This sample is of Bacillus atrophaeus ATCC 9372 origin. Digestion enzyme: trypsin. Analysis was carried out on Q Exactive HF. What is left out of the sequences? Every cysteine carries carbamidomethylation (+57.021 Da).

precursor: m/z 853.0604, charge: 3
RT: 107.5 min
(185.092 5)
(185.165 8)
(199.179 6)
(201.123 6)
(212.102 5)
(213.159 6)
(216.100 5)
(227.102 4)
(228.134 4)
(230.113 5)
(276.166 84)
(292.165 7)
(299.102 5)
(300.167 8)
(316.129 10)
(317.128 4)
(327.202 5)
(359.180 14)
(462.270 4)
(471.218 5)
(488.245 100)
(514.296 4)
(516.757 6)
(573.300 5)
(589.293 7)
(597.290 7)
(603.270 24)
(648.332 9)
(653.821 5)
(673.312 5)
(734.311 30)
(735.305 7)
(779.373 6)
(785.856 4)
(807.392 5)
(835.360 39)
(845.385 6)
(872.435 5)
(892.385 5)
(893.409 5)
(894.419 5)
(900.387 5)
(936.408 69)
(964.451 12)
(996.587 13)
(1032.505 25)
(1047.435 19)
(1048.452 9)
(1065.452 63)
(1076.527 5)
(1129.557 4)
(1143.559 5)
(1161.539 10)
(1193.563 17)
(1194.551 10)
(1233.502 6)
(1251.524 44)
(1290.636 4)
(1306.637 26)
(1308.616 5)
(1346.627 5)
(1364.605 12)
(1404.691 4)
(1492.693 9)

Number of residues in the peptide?
Length: 22 residues.

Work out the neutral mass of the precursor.
With 1.00728 as the proton mass, (m/z − 1.00728) × 3 = 2556.159 Da.

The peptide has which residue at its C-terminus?
Arginine, symbol R.

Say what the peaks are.
276.17 y2, 488.25 y4, 603.27 y5, 734.31 y6, 835.36 y7, 936.41 y8, 1065.45 y9, 1251.52 y10, 1364.61 y11, 1048.45 y18++, 292.17 b2, 462.27 b4, 648.33 b6, 779.37 b7, 893.41 b8, 964.45 b9, 1193.56 b11, 597.29 b11++, 1306.64 b12, 653.82 b12++, 471.22 y4-NH3, 1047.44 y9-H2O, 1233.50 y10-H2O, 212.10 internal TQ-H2O, 228.13 internal GLG, 230.11 internal TQ, 316.13 internal WE, 317.13 internal MNA, 894.42 b8 M+1

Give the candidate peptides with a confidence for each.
{"YKGLGEMNATQLWETTMDPDTR": 0.99}

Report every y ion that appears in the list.
y2, y4, y5, y6, y7, y8, y9, y10, y11 and y18.

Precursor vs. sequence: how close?
The expected m/z is 853.0614, making the error -1.2 ppm.